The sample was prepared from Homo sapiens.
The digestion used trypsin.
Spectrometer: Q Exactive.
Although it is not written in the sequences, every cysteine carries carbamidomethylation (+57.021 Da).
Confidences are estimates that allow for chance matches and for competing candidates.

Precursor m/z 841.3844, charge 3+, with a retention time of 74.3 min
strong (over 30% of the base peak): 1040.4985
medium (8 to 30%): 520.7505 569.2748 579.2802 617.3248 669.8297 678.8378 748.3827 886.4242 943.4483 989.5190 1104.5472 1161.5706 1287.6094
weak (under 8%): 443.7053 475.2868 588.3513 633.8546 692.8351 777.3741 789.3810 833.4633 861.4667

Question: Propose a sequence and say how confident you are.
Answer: [-17.0265]-QLLHLCLQDGGS[+79.9663]PPGPGDLAEER
Confidence in the match: near certain, 99%

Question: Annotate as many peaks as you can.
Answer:
520.7505 → y10++
569.2748 → y11++
588.3513 → b5+
617.3248 → y5+
692.8351 → b13-H3PO4++
748.3827 → b6+
789.3810 → y7+
833.4633 → a7+
861.4667 → b7+
886.4242 → y8+
943.4483 → y9+
989.5190 → b8+
1040.4985 → y10+
1104.5472 → b9+
1161.5706 → b10+
1287.6094 → b12-H3PO4+

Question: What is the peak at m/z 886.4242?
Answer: The m/z 886.4242 peak is y8+, meaning the last 8 residues (PGDLAEER), charge 1+.

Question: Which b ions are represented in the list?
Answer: b5, b6, b7, b8, b9 and b10.